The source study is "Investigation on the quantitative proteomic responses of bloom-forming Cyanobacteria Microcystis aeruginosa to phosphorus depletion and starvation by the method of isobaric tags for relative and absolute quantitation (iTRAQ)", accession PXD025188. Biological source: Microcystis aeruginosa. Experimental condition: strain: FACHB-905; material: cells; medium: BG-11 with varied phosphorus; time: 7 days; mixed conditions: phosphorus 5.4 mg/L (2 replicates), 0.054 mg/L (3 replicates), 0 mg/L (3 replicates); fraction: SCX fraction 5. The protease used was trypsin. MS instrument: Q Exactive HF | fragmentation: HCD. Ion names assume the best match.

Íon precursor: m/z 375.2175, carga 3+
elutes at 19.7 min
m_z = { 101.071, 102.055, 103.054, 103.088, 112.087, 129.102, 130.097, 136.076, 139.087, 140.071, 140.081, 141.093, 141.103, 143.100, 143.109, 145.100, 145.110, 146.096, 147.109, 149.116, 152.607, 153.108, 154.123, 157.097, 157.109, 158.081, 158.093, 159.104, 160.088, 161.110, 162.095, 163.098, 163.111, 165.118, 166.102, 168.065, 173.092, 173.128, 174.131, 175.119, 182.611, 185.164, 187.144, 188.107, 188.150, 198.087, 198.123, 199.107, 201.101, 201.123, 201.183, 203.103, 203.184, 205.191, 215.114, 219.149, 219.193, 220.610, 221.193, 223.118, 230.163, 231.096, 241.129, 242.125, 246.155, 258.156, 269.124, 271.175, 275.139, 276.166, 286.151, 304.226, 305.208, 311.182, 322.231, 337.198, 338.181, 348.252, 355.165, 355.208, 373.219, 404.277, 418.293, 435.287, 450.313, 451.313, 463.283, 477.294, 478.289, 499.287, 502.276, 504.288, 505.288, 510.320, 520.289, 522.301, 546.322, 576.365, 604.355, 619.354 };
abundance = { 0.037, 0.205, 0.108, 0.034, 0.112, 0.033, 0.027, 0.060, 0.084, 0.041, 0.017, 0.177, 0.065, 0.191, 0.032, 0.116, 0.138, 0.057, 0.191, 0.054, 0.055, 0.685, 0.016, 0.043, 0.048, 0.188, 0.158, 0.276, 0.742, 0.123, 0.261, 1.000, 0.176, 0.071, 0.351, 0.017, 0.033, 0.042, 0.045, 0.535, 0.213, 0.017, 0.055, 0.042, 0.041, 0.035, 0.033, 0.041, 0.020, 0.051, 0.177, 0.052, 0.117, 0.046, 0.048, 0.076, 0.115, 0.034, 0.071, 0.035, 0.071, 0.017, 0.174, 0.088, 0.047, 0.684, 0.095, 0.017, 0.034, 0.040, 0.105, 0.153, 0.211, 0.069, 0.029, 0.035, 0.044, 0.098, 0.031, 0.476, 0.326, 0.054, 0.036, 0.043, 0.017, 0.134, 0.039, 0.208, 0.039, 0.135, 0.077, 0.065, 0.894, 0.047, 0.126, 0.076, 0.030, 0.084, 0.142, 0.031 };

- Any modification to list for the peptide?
  Yes, this peptide carries an iTRAQ 8-plex tag on the N-terminus.

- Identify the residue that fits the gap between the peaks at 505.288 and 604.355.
  For a gap of 99.067, the match is valine (V), with residue mass 99.068.

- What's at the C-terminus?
  R = arginine.

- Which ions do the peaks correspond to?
  175.12: y1, 276.17: y2, 373.22: y3, 520.29: y4, 619.35: y5, 505.29: b2, 604.36: b3, 157.11: y1-H2O, 158.09: y1-NH3, 258.16: y2-H2O, 355.21: y3-H2O, 502.28: y4-H2O, 348.25: a1, 477.29: a2, 576.37: a3, 102.06: immonium E, 112.09: immonium R-NH3

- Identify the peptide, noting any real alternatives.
  - [+304.2054]-AEVFPTR [98%]